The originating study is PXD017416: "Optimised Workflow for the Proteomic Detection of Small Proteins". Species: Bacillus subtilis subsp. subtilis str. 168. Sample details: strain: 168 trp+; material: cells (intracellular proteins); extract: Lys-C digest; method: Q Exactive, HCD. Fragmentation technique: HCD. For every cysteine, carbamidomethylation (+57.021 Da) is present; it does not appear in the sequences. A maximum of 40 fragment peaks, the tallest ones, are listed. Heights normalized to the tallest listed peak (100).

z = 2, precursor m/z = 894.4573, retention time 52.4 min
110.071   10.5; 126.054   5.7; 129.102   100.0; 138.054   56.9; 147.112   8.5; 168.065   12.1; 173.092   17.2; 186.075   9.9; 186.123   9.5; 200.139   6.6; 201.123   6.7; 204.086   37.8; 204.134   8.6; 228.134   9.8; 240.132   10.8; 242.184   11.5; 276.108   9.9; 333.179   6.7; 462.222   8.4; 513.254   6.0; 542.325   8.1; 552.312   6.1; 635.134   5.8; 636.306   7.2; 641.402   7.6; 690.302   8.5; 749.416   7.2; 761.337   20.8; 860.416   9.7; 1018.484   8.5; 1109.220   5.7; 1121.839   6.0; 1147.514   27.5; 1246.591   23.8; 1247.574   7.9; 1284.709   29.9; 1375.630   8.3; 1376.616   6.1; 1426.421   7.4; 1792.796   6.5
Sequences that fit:
1) TAIKQVEASVANNEADK (prob. 99%)
Monoisotopic mass: 1786.9061 Da | Precursor error: -3.4 ppm | Intensity explained: 45% | Cleavages seen: 10 of 16 | Protein match: Small ribosomal subunit protein bS20 (rpsT, P21477) | Species: Bacillus subtilis
Peak identities: 129.102: y1-H2O | 147.112: y1 | 173.092: b2 | 333.179: y3 | 462.222: y4 | 542.325: b5 | 641.402: b6 | 690.302: y6 | 761.337: y7 | 860.416: y8 | 1018.484: y10 | 1147.514: y11 | 1246.591: y12